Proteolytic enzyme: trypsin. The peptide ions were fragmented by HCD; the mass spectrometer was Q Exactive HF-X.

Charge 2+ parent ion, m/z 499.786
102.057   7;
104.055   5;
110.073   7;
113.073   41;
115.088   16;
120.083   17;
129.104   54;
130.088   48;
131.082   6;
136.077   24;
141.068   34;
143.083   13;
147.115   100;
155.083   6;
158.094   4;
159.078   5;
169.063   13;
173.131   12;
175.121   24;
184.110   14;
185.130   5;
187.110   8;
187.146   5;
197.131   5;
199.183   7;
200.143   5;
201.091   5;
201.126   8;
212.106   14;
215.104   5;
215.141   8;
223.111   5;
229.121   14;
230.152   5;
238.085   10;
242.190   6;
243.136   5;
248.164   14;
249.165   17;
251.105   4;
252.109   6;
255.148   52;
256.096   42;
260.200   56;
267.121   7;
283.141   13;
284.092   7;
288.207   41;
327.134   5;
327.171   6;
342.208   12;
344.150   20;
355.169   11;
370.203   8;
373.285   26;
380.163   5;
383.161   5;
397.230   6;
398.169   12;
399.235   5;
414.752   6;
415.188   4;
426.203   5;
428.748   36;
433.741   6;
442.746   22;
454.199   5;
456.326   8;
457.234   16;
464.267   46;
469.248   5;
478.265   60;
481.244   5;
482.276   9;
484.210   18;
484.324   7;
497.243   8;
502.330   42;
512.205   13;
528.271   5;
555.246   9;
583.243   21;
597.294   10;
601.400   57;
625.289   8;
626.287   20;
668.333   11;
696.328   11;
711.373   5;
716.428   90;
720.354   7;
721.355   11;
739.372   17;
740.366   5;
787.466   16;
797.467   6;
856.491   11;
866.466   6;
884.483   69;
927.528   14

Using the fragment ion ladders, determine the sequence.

Converting the precursor at m/z 499.786 (2+) to neutral mass gives 997.557 Da.

Take water plus a proton (19.018) as the start and read the y series from the C-terminus:
y1 147.115: +128.097 = K
y2 260.200: +113.085 = L/I
y3 373.285: +113.085 = L/I
y4 502.330: +129.045 = E
y5 601.400: +99.070 = V
y6 716.428: +115.028 = D
y7 787.466: +71.038 = A
y8 856.491: +69.025 = S(-18.01)
y9 927.528: +71.037 = A
Last y ion to MH+: 71.04 = A

b series | from N-terminus | start H+ (1.007):
b2 143.083: +142.076 = possibly A + A
b3 212.106: +69.023 = S(-18.01)
b4 283.141: +71.035 = A
b5 398.169: +115.028 = D
b6 497.243: +99.074 = V
b7 626.287: +129.044 = E
b8 739.372: +113.085 = L/I
Whole peptide (MH+, less water) minus the last b ion: 241.18 = maybe K + L/I; order not shown

AAS(-18.01)ADVEIIK, calculated mass 997.544 Da, is the peptide that was matched. Telling L from I takes more than these masses.

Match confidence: fairly high, 90%
Fragment ions: [(147.115, "y1"), (260.200, "y2"), (373.285, "y3"), (502.330, "y4"), (601.400, "y5"), (716.428, "y6"), (787.466, "y7"), (856.491, "y8"), (428.748, "y8^2+"), (927.528, "y9"), (464.267, "y9^2+"), (143.083, "b2"), (212.106, "b3"), (283.141, "b4"), (398.169, "b5"), (497.243, "b6"), (626.287, "b7"), (739.372, "b8"), (129.104, "y1-H2O"), (130.088, "y1-NH3"), (242.190, "y2-H2O"), (484.324, "y4-H2O"), (380.163, "b5-H2O"), (721.355, "b8-H2O"), (115.088, "a2"), (184.110, "a3"), (255.148, "a4"), (469.248, "a6"), (711.373, "a8"), (113.073, "int. AS(-18.01)-CO"), (141.068, "int. AS(-18.01)"), (187.110, "int. DV-CO"), (201.126, "int. VE-CO"), (215.104, "int. DV"), (215.141, "int. EI-CO"), (229.121, "int. VE"), (238.085, "int. S(-18.01)AD-H2O"), (243.136, "int. EI"), (256.096, "int. S(-18.01)AD"), (327.134, "int. AS(-18.01)AD"), (342.208, "int. VEI"), (344.150, "int. DVE"), (355.169, "int. S(-18.01)ADV"), (415.188, "int. ADVE"), (457.234, "int. DVEI"), (102.057, "imm(E)")]